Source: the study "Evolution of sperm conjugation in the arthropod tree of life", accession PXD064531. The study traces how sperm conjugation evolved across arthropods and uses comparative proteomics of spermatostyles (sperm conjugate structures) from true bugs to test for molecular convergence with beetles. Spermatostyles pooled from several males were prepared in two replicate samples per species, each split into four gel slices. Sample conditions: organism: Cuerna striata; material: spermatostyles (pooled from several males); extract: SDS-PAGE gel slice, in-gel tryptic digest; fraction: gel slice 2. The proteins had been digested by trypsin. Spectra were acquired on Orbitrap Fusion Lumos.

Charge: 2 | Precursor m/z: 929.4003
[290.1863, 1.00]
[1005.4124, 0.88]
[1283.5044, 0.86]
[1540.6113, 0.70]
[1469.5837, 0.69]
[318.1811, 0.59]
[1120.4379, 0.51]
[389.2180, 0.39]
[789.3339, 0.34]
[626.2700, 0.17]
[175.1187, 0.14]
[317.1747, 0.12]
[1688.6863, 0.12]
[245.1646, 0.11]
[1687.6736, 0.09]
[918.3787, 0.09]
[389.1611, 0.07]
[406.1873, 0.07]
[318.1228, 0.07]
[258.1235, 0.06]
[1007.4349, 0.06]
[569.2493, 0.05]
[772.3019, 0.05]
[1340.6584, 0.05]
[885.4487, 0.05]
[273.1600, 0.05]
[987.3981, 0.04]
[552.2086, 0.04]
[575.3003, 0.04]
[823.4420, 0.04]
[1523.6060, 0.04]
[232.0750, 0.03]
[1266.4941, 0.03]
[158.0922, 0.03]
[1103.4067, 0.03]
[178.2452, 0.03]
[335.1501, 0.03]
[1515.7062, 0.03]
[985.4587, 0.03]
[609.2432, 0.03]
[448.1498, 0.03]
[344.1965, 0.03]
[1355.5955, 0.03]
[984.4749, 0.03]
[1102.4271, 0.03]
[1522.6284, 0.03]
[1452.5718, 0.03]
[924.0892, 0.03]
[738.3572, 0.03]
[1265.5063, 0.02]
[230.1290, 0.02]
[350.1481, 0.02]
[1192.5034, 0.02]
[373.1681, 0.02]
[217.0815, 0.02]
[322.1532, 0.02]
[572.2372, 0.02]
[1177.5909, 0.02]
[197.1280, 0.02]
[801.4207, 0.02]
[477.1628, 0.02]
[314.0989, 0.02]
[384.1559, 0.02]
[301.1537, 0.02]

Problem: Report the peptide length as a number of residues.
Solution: Length: 14 residues.

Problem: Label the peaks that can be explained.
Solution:
y1-NH3+: 158.0922
y1+: 175.1187
internal SE: 217.0815
internal AW-CO: 230.1290
internal AC[+57.0215]: 232.0750
internal AW: 258.1235
a2+: 290.1863
y2-NH3+: 318.1228
b2+: 318.1811
internal WY-CO: 322.1532
y2+: 335.1501
internal WY: 350.1481
internal YGY: 384.1559
y3-NH3+: 389.1611
b3+: 389.2180
y3+: 406.1873
y9-NH3++: 552.2086
y4+: 569.2493
b4+: 575.3003
y5-NH3+: 609.2432
y5+: 626.2700
b5+: 738.3572
y6-NH3+: 772.3019
y6+: 789.3339
y7+: 918.3787
y8-H2O+: 987.3981
y8+: 1005.4124
y9-H2O+: 1102.4271
y9-NH3+: 1103.4067
y9+: 1120.4379
y10+: 1283.5044
y11+: 1469.5837
y12-NH3+: 1523.6060
y12+: 1540.6113
y13+: 1687.6736
y13+ isotope: 1688.6863

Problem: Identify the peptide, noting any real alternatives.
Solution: [+57.0215]-LFAWYDSEYGYAC[+57.0215]R - highly likely, 85%